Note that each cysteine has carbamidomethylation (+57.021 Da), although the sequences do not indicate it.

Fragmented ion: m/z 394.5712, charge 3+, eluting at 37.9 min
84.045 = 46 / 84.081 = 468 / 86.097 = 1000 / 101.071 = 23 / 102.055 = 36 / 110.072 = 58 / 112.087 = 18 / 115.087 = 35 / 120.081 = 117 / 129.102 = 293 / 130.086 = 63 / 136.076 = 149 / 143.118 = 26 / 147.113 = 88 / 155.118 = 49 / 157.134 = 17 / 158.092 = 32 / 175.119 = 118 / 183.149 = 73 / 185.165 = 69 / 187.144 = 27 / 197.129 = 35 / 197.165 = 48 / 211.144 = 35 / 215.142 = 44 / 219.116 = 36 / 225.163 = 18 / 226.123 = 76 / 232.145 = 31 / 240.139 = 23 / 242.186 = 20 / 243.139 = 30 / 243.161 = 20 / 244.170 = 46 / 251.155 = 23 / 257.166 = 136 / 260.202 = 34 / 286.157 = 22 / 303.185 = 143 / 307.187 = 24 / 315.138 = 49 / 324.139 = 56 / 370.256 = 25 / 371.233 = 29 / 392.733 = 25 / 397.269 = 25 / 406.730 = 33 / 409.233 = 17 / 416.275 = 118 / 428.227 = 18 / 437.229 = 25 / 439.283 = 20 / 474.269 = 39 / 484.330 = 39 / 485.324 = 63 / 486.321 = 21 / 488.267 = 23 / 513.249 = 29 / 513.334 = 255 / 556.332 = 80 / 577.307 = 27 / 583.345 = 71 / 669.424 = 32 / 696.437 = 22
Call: KIQDALPLAGR (0.95)
Modifications: none | Elemental formula: C52H92N16O15 | Calculated mass: 1180.6928 Da | Bonds covered: 6 of 10 | Source protein: Cyclophilin TM1367-like domain-containing protein (Moth_1586, Q2RI47) | Order not shown by the fragments: K1-I2, A5-L6, P7-A9
Peak labels:
Q-NH3 immonium: 84.045
K-NH3 immonium: 84.081
L/I immonium: 86.097
Q immonium: 101.071
R-NH3 immonium: 112.087
y1-NH3: 158.092
y1: 175.119
b2-NH3: 225.163
y2: 232.145
b2: 242.186
b4(2+): 243.139
y5(2+): 257.166
y8(2+): 406.730

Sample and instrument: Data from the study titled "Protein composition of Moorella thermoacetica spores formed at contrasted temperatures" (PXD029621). The sample derives from Moorella thermoacetica ATCC 39073. Experimental condition: strain: ATCC 39073; material: spores; treatment: sporulation at 55 °C; medium: meat liver agar; extract: total spore protein extract. Digested with trypsin. Instrument used: Exactive Plus. Fragmentation used: HCD.